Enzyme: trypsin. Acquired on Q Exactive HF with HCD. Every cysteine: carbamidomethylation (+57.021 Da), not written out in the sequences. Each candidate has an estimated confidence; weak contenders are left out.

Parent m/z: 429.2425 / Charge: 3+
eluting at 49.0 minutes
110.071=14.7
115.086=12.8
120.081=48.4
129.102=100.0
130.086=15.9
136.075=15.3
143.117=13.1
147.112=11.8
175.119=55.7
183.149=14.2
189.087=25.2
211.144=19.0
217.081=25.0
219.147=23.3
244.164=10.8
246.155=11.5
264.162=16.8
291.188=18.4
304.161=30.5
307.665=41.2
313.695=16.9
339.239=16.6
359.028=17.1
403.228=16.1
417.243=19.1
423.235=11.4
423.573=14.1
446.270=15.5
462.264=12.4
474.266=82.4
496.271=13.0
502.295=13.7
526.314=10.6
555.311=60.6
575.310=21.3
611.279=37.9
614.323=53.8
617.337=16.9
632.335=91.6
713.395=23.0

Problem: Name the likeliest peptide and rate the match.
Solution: SEKPLVGTGIER
Chance of being right: 99%

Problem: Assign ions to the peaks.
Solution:
175.119,y1
183.149,internal PL-CO
189.087,a2
211.144,internal PL
217.081,b2
304.161,y2
307.665,y6-H2O²⁺
339.239,internal KPL
417.243,y3
423.235,parent-H2O³⁺
423.573,parent-H2O³⁺ 13C
462.264,y9-H2O²⁺
474.266,y4
526.314,y10-H2O²⁺
555.311,b5
575.310,y5
614.323,y6-H2O
632.335,y6
713.395,y7-H2O